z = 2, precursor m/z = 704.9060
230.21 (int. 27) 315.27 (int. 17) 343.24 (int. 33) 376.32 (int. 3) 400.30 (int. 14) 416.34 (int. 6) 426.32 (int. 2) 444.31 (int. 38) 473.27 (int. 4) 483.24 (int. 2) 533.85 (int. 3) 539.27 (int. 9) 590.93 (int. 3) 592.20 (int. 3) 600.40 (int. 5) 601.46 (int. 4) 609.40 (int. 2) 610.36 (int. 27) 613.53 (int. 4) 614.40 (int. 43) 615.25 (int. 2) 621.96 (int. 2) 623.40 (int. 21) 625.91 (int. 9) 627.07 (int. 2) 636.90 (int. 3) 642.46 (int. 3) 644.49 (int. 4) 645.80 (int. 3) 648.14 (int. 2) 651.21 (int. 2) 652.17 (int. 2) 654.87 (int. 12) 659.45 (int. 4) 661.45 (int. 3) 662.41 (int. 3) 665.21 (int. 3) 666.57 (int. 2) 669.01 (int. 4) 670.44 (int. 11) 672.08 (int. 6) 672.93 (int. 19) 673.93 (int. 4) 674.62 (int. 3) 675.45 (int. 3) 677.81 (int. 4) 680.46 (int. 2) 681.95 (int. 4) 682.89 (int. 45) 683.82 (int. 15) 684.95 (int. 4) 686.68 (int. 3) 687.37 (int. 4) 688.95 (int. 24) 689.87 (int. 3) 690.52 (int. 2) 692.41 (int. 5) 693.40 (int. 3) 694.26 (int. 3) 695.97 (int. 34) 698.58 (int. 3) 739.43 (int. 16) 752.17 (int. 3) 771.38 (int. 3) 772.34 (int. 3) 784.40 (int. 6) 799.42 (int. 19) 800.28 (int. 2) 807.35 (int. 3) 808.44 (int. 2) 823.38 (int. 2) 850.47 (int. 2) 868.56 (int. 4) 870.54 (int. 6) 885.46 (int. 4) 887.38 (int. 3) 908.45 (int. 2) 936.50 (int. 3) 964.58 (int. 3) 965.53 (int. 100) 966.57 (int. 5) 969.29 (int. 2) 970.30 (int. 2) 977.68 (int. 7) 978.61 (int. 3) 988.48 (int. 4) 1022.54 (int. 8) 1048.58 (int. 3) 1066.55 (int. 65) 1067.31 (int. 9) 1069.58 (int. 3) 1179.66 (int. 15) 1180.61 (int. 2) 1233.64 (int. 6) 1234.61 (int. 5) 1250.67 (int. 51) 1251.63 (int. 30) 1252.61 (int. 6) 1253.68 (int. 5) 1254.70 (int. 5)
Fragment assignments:
  539.27 y2 +K[+229.1629]Y
  610.36 y3 +A
  739.43 y4 +E
  965.53 y6 +PE
  1066.55 y7 +T
  343.24 b1 +[+229.1629]-I
  444.31 b2 +T
  670.44 b4 +PE
  799.42 b5 +E
  870.54 b6 +A
  614.40 b7++ +K[+229.1629]
  850.47 y5-H2O
  1048.58 y7-H2O
  426.32 b2-H2O
  315.27 a1
  416.34 a2
  695.97 prec-H2O++
  800.28 b5 13C
  966.57 y6 13C
Putative peptide: [+229.1629]-ITPEEAK[+229.1629]Y
Confidence in the match: 99%
PTMs: a TMT 6/10/11-plex tag on the N-terminus and a TMT 6/10/11-plex tag on K7
Elemental formula: C59[13C]8H107N11[15N]2O19
Backbone bonds with an ion: 6 of 7
Measured neutral mass: 1407.797 Da
Termini: one end was not made by the enzyme
Order not fixed by the main ion series: P3-E4

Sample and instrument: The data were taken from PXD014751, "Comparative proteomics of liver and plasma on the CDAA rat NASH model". Sample origin: Rattus norvegicus. Conditions of this sample: strain: Han Wistar (RjHan:WI); time: 12 weeks on diet; diet: CDAA and CSAA animals mixed in one TMT plex. The sample was digested using trypsin. Instrument: Orbitrap Fusion Lumos; fragmentation: CID. MS2 resolution: low (0.5 m/z tolerance).